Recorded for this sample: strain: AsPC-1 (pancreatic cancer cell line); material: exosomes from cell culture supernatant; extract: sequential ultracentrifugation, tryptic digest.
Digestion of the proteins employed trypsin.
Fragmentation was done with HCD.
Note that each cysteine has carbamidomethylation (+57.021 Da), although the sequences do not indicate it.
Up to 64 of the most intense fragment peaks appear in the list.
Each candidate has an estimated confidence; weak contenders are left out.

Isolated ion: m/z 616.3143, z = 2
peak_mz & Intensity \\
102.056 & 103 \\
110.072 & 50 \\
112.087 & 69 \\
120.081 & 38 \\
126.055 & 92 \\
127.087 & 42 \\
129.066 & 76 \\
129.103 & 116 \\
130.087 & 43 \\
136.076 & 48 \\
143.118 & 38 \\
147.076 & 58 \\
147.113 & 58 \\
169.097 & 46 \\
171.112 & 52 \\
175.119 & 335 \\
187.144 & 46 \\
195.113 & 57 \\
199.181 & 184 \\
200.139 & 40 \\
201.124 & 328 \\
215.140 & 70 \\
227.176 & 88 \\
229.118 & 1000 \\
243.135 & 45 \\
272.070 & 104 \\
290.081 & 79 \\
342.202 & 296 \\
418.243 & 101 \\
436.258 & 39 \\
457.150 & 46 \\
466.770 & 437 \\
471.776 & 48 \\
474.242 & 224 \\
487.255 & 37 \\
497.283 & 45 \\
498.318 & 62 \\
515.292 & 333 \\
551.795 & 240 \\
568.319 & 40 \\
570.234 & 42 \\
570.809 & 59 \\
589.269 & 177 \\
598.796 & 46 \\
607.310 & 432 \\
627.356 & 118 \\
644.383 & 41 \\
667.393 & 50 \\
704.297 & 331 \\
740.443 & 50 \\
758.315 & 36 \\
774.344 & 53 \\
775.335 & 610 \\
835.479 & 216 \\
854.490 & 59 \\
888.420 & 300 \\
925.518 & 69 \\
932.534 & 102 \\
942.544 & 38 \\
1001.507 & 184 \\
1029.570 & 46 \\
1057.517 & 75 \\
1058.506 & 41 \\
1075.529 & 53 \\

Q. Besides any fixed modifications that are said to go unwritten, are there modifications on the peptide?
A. Nope.

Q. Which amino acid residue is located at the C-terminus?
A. That is arginine (R).

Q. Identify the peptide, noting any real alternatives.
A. ECANIEALRR
Assignment confidence: 0.99
Also possible: none in contention

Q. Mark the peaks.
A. 102.056 a(1), 112.087 imm. R-NH3, 175.119 y(1), 272.070 b(2)-H2O, 290.081 b(2), 436.258 y(7)²⁺, 457.150 b(4)-H2O, 471.776 y(8)²⁺, 498.318 y(4)-NH3, 551.795 y(9)²⁺, 570.234 b(5)-H2O, 607.310 precursor-H2O²⁺, 627.356 y(5)-NH3, 644.383 y(5), 740.443 y(6)-NH3, 854.490 y(7)-NH3, 925.518 y(8)-NH3, 942.544 y(8), 1057.517 b(9)

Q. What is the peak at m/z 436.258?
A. What appears at m/z 436.258 is y(7)²⁺, namely the last 7 residues (NIEALRR), charge 2+.